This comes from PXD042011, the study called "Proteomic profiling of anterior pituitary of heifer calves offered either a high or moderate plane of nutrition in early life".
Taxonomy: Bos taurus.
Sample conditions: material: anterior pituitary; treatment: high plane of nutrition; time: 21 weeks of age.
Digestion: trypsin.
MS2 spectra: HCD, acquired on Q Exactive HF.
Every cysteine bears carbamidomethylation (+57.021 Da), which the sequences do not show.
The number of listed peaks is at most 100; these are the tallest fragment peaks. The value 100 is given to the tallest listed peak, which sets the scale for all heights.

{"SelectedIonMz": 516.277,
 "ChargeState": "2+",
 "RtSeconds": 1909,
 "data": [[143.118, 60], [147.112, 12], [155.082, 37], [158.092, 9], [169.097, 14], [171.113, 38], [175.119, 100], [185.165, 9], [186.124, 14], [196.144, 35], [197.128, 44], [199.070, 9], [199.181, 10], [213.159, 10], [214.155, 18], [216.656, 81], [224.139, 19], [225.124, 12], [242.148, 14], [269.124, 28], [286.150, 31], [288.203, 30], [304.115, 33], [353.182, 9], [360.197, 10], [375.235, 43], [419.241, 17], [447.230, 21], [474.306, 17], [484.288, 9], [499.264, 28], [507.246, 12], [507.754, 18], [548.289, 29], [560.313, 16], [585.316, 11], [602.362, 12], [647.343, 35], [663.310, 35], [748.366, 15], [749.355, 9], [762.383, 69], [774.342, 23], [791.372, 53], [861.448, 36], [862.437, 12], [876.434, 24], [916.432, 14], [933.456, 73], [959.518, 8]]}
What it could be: {"GIVDSISGQR": 0.99}
PTMs: none | Bonds covered: 7 of 9 | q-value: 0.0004 | Species: Bos taurus | Precursor neutral mass: 1030.539 Da | Order not shown by the fragments: G1-I2, G8-Q9
Fragment ions: a2+ 143.118, y1-NH3+ 158.092, b2+ 171.113, y1+ 175.119, y2-NH3+ 286.150, y3+ 360.197, y4+ 447.230, y5+ 560.313, b6+ 585.316, y6+ 647.343, y7+ 762.383, y8+ 861.448
Apparently also in the isolation window: QLQDEMLR [z=2] - b2+ 242.148, y2+ 288.203, y3+ 419.241, y4+ 548.289, y5+ 663.310, y6+ 791.372